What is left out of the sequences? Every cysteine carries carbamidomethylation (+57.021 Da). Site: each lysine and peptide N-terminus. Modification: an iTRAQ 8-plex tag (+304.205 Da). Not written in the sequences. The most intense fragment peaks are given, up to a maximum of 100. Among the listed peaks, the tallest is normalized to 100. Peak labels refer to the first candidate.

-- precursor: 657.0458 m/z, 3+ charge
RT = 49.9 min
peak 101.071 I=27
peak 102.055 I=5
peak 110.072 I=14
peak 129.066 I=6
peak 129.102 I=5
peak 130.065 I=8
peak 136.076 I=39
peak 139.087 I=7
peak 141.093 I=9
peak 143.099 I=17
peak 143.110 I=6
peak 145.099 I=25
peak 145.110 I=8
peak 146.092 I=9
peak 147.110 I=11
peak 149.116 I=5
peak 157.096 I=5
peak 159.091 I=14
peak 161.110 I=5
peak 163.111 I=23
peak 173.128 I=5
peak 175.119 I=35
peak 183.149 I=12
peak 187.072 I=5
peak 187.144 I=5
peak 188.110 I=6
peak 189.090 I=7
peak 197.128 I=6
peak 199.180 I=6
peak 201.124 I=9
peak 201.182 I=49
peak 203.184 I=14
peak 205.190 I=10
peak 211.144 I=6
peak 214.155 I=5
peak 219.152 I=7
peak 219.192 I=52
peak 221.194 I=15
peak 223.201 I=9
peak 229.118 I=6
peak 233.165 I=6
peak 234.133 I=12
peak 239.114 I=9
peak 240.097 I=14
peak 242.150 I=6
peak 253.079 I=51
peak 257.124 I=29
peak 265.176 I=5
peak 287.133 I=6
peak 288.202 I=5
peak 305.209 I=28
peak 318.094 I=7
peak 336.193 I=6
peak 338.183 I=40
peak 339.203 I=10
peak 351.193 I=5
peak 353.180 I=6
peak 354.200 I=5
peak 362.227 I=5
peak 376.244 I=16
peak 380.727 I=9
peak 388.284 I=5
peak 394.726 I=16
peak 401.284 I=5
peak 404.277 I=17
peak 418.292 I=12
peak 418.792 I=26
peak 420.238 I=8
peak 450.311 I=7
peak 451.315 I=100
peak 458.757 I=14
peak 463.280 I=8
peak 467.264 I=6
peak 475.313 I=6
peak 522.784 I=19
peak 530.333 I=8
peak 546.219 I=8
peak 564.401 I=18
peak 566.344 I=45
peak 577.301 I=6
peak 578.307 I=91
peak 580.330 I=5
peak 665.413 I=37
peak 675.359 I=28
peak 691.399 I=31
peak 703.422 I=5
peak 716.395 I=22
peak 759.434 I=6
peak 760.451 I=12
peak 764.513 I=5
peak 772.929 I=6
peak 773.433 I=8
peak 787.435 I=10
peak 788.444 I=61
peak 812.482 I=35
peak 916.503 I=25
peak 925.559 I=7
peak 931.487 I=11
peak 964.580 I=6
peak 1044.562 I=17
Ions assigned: 451.32 y1 +K, 566.34 y2 +D, 665.41 y3 +V, 812.48 y4 +F, 925.56 y5 +L, 376.24 b1 +A, 463.28 b2 +S, 578.31 b3 +D, 675.36 b4 +P, 788.44 b5 +I, 916.50 b6 +Q, 1044.56 b7 +Q, 760.45 a5, 339.20 int PIQ, 101.07 immonium Q, 305.21 cleaved tag
Best hit: ASDPIQQLFVDK [0.99]
Formula: C75[13C]14H145N21[15N]2O26; Monoisotopic mass: 1968.1142 Da; Precursor error: +0.7 ppm; Intensity explained: 35%; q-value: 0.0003; Source protein: Uncharacterized protein (C7M84_014945, A0A423SS33); Position in protein: 42-53; Species: Penaeus vannamei; Order taken from the database: none

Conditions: Taxon: Penaeus vannamei. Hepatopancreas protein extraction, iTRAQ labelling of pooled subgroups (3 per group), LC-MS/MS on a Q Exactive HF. Sample details: material: hepatopancreas; treatment: white spot syndrome virus infection; time: 12 h post infection. Proteolysis was carried out with trypsin. MS used: Q Exactive HF.